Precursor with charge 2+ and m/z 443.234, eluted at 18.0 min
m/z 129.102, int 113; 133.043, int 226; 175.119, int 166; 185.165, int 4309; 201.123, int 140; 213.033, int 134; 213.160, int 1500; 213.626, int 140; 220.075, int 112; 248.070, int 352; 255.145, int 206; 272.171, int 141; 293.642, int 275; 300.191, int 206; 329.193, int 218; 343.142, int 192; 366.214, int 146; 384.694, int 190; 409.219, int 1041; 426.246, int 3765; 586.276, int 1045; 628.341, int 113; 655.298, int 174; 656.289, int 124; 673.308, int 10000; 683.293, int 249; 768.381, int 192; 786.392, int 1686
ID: VLSC[Carbamidomethyl]PGPR (firm)
Modifications: carbamidomethylation on C4
Formula: C37H64N12O11S
Theoretical neutral mass: 884.4538 Da
Residues whose order the peaks leave open: none
Labelled peaks: Imm-C(cam) = 133.043 | y_1 = 175.119 | a_2 = 185.165 | LS internal = 201.123 | b_2 = 213.160 | y_4 2+ = 213.626 | SC[Carbamidomethyl]-CO internal = 220.075 | SC[Carbamidomethyl] internal = 248.070 | y_2-NH3 = 255.145 | y_2 = 272.171 | y_5 2+ = 293.642 | b_3 = 300.191 | y_3 = 329.193 | y_7-H2O 2+ = 384.694 | y_4-NH3 = 409.219 | y_4 = 426.246 | y_5 = 586.276 | y_6-H2O = 655.298 | y_6 = 673.308 | y_7-H2O = 768.381 | y_7 = 786.392

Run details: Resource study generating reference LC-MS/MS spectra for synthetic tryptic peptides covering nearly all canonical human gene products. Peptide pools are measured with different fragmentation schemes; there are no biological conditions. Sample details: run type: standard. Fragmented by HCD. Sample: chemically synthesised peptides.